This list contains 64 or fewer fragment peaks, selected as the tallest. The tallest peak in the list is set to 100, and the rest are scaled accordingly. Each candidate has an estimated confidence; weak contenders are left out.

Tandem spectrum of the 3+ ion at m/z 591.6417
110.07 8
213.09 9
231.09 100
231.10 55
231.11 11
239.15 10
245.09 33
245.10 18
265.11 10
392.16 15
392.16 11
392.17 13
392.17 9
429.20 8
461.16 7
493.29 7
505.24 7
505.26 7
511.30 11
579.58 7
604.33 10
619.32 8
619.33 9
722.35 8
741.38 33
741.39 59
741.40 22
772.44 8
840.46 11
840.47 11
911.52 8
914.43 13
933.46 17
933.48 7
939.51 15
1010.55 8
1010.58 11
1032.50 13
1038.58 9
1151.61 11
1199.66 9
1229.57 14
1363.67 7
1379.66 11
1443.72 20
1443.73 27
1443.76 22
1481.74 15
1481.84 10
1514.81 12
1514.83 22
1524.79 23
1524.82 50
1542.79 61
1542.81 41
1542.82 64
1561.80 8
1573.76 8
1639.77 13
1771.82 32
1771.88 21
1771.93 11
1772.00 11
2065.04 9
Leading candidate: PM[Oxidation]FIVNTNVPRASVPD (confidence 99%)
Mods: oxidation on M2; Precursor mass error: +6.0 ppm; Matched intensity: 35%; Cleavages seen: 8 of 15; Taxon: Homo sapiens; Observed mass: 1771.903 Da; Residues the ladder does not order: P1-M2, N6-N8, P10-S13, P15-D16
Explained peaks: 213.09 y2-18 | 231.09 y2 | 245.09 b2 | 392.16 b3 | 429.20 int. VNTN | 505.24 b4 | 511.30 int. PRASV | 604.33 b5 | 722.35 b13^2+ | 741.39 y7 | 840.46 y8 | 933.46 b8 | 1032.50 b9 | 1151.61 y11-18 | 1443.73 b13 | 1514.81 a14 | 1524.79 b14-18 | 1542.81 b14

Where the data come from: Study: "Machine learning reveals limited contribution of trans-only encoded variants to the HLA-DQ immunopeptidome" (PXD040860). Source organism: Homo sapiens. HLA-DQ-bound peptides were purified with an HLA-DQ-specific antibody from 16 HLA-homozygous B lymphoblastoid cell lines covering 14 frequent HLA-DQ molecules. The data were used to train and evaluate a peptide presentation predictor and to test whether trans-only HLA-DQ alpha/beta variants contribute to the HLA-DQ immunopeptidome. Each cell line's eluate was fractionated by reversed-phase HPLC, and each fraction was run separately. Digestion protocol: none (no protease). Measured on TripleTOF 5600.